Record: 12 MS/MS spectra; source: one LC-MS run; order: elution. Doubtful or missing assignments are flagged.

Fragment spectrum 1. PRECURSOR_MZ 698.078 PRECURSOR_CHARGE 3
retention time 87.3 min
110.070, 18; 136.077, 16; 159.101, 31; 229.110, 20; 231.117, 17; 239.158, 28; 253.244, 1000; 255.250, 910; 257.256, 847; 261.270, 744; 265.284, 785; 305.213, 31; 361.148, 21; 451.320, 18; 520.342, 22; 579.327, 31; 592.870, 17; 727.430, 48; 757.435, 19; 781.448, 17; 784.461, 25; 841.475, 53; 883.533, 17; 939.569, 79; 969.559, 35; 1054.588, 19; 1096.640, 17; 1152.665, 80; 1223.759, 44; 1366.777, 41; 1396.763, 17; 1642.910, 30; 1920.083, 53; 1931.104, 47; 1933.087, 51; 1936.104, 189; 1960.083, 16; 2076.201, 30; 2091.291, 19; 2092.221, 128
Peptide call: (+304.21)-SK(+304.21)DVNVNFEK(+304.21)
Confidence: probable, 90%
Mods: a TMTpro tag on the N-terminus, a TMTpro tag on K2 and a TMTpro tag on K10
Elemental formula: C75[13C]21H157N17[15N]6O27
Bond coverage: 5 of 9
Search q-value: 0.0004
Cleavage: one end was not made by the enzyme
Labelled peaks: y1 451.320; y3 727.430; y4 841.475; y6 1054.588; b3 939.569; prec 2092.221; tag ion 305.213

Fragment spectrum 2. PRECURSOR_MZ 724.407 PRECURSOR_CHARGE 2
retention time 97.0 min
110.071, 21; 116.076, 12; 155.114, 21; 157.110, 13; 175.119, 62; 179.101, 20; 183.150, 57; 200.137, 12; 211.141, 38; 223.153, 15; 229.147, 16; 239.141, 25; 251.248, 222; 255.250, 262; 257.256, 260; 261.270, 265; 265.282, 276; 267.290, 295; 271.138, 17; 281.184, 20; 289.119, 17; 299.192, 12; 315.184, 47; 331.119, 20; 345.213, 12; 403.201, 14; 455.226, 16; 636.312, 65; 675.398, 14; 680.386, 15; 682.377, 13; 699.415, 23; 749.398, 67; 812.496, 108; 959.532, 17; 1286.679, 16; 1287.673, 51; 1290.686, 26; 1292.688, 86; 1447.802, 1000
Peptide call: (+304.21)-SEDLPLNISR
Confidence: favoured, 65%
Could also be: (+304.21)-SEDIPLNLSR (outside chance, 10%); other (outside chance, 25%)
Labelled peaks for the leading candidate: y1 175.119; y6 699.415; y7 812.496; b3 636.312; b4 749.398; b6 959.532; y6-NH3 682.377; prec 1447.802

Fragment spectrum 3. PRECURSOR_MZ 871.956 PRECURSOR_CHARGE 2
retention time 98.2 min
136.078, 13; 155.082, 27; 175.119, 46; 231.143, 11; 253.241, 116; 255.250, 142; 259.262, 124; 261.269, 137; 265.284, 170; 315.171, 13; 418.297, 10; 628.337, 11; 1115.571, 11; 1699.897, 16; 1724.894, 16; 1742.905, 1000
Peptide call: (+304.21)-LSGGTTMYPGIADR
Confidence: uncertain, 60%
Could also be: other (uncertain, 40%)
Labelled peaks: y1 175.119; y6 628.337; b1 418.297; b8 1115.571; prec 1742.905; Imm-Y 136.078

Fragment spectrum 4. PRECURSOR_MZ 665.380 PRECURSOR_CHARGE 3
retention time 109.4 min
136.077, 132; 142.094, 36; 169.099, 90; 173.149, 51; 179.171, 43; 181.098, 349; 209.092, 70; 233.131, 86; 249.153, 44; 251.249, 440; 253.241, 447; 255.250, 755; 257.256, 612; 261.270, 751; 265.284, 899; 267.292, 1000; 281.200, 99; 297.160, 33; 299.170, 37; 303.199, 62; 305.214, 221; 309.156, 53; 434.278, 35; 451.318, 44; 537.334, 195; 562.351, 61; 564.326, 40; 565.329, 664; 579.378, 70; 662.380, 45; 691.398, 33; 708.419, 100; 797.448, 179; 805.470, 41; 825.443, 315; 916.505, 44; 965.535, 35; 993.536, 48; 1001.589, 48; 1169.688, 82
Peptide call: (+304.21)-PYPYPALT(-18.01)PEQK(+304.21)
Confidence: probable, 90%
Mods: a TMTpro tag on the N-terminus, dehydration on T8 and a TMTpro tag on K12
Elemental formula: C83[13C]14H146N16[15N]4O24
Bond coverage: 8 of 11
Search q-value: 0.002
Organism: Cricetulus griseus
Labelled peaks: y1 451.318; y2 579.378; y3 708.419; y4 805.470; y6 1001.589; y8 1169.688; b2 565.329; b3 662.380; b4 825.443; b6 993.536; y2-NH3 562.351; y3-NH3 691.398; a2 537.334; a4 797.448; a6 965.535; Imm-Y 136.077; tag ion 305.214

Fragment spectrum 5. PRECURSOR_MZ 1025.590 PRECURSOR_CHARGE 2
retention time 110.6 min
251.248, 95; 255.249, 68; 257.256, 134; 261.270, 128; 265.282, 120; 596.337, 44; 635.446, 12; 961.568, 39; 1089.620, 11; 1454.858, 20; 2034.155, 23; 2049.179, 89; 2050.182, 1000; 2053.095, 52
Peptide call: (+304.21)-YQPPTVVPGGDLAK(+304.21)
Confidence: uncertain, 60%
Could also be: other (uncertain, 40%)
Labelled peaks: y3 635.446; y7 961.568; y12 1454.858; b2 596.337; b7 1089.620; prec 2050.182

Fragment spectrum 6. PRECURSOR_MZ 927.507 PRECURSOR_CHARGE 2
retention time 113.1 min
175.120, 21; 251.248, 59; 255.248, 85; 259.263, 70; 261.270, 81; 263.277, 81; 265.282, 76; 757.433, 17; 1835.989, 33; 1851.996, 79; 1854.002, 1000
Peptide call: (+304.21)-SVNTIYDNAVQGLR
Confidence: uncertain, 60%
Could also be: other (uncertain, 40%)
Labelled peaks: y1 175.120; y7 757.433; prec 1854.002

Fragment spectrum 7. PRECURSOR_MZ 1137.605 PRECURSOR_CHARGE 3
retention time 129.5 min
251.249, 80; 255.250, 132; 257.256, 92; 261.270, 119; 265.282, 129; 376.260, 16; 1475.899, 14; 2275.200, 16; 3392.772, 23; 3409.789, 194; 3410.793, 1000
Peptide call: (+304.21)-APSADAPMFVMGVNQDK(+304.21)YDNSLK(+304.21)
Confidence: uncertain, 60%
Could also be: (+304.21)-AEPAGPETTEAK(+304.21)ALFDRVAC(+57.02)QGEVVR at M+1 (outside chance, 15%); other (outside chance, 25%)
Labelled peaks for the leading candidate: y7 1475.899; prec 3410.793

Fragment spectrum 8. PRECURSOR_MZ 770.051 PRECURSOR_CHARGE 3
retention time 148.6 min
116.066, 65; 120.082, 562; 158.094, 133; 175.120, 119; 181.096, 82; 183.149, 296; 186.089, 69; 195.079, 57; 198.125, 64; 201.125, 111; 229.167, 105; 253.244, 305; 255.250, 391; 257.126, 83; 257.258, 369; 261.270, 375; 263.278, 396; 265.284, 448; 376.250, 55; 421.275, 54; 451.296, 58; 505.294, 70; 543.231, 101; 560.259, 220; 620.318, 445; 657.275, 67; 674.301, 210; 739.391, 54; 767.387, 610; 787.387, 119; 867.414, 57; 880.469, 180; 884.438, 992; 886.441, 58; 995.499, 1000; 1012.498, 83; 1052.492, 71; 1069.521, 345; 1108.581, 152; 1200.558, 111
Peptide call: (+304.21)-AEDFLDIMGQPINPQC(+57.02)R
Confidence: secure, 99%
Mods: a TMTpro tag on the N-terminus and carbamidomethylation on C16
Elemental formula: C93[13C]7H159N25[15N]2O31S2
Bond coverage: 14 of 16
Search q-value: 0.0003
Cleavage: one end was not made by the enzyme
Labelled peaks: y1 175.120; y4 560.259; y5 674.301; y6 787.387; y7 884.438; y8 1012.498; y9 1069.521; y10 1200.558; b1 376.250; b2 505.294; b3 620.318; b4 767.387; b5 880.469; b6 995.499; b7 1108.581; y1-NH3 158.094; y4-NH3 543.231; y5-NH3 657.275; y7-NH3 867.414; y9-NH3 1052.492; a4 739.391; Imm-F 120.082

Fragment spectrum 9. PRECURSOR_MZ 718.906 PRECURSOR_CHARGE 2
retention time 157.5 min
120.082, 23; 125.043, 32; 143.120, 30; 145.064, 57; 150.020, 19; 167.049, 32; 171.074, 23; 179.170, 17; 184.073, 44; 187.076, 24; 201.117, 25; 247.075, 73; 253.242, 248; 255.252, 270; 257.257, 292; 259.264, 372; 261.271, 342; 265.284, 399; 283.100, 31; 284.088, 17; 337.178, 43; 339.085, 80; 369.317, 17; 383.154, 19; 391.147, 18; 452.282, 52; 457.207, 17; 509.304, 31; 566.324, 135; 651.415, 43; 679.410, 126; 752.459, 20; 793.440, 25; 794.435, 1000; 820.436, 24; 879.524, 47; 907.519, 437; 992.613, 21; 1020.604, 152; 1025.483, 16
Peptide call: (+304.21)-FGGIDILVNNA
Confidence: secure, 99%
Mods: a TMTpro tag on the N-terminus
Elemental formula: C59[13C]7H106N14[15N]2O19
Bond coverage: 7 of 10
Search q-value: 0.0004
Cleavage: one end was not made by the enzyme
Labelled peaks: b1 452.282; b2 509.304; b3 566.324; b4 679.410; b5 794.435; b6 907.519; b7 1020.604; a4 651.415; a6 879.524; a7 992.613; Imm-F 120.082

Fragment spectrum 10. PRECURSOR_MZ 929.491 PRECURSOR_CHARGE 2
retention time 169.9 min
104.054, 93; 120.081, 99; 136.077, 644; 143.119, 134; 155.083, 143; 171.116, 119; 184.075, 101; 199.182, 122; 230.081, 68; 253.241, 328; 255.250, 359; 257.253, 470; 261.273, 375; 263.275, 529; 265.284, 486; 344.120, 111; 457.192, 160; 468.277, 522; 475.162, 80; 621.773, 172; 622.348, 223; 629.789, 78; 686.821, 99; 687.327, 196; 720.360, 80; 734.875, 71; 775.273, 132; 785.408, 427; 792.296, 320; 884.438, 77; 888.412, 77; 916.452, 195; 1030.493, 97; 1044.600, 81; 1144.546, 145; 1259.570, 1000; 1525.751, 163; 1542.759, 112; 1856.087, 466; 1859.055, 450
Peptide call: (+304.21)-YPGYMNNDLIGLIA
Confidence: secure, 99%
Mods: a TMTpro tag on the N-terminus
Elemental formula: C79[13C]7H133N17[15N]2O24S
Bond coverage: 8 of 13
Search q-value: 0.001
Cleavage: one end was not made by the enzyme
Labelled peaks: b1 468.277; b3 622.348; b4 785.408; b5 916.452; b6 1030.493; b7 1144.546; b8 1259.570; b11 1542.759; b11-NH3 1525.751; int NND 344.120; int MNND 475.162; Imm-M 104.054; Imm-Y 136.077

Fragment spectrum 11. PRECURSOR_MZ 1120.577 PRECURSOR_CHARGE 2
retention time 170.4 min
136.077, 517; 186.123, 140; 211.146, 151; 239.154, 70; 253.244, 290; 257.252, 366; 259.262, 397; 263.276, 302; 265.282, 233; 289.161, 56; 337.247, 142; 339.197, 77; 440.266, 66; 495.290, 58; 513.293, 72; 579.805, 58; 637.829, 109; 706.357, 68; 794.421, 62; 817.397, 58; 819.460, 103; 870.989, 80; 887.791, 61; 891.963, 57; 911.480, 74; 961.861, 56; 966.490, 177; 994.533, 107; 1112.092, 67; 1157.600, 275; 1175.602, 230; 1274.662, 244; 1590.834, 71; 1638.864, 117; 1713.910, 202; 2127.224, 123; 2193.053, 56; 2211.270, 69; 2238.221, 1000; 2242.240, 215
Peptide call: (+304.21)-DGTYAVTYVPLTAGMYTL
Confidence: uncertain, 60%
Could also be: other (uncertain, 40%)
Labelled peaks: y9 966.490; b6 911.480; b8 1175.602; b9 1274.662; b14 1713.910; b7-H2O 994.533; b13-H2O 1638.864; Imm-Y 136.077

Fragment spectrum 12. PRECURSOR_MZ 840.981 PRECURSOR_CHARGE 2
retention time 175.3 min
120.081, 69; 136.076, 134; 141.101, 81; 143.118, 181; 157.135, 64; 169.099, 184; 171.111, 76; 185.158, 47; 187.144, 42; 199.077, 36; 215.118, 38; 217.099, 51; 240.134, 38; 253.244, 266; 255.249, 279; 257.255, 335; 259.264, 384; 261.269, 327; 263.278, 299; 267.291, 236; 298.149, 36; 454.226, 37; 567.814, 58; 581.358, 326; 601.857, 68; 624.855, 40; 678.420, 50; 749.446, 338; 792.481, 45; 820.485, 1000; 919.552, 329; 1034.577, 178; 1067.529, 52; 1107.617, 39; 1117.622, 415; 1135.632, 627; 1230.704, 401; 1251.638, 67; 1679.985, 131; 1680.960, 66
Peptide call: (+304.21)-LYPAAVDTIVAIM
Confidence: secure, 99%
Mods: a TMTpro tag on the N-terminus
Elemental formula: C72[13C]7H130N14[15N]2O21S
Bond coverage: 6 of 12
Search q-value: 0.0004
Cleavage: one end was not made by the enzyme
Labelled peaks: b2 581.358; b4 749.446; b5 820.485; b6 919.552; b7 1034.577; b8 1135.632; b8-H2O 1117.622; b9-H2O 1230.704; int AV-CO 143.118; int AV 171.111; int PAA 240.134; int PAAVD 454.226; Imm-Y 136.076

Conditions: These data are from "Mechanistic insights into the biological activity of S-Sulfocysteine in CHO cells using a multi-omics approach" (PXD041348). Sample from Cricetulus griseus. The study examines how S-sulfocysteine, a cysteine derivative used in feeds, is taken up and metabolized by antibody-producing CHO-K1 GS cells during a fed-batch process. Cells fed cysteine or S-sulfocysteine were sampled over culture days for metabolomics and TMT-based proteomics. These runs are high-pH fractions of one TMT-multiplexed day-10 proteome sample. Sample conditions: run type: fraction series; strain: CHO-K1 GS; material: cells; extract: tryptic peptides, high pH reversed-phase fraction; fraction: fraction 3. For digestion, trypsin was used. Recorded on timsTOF Pro.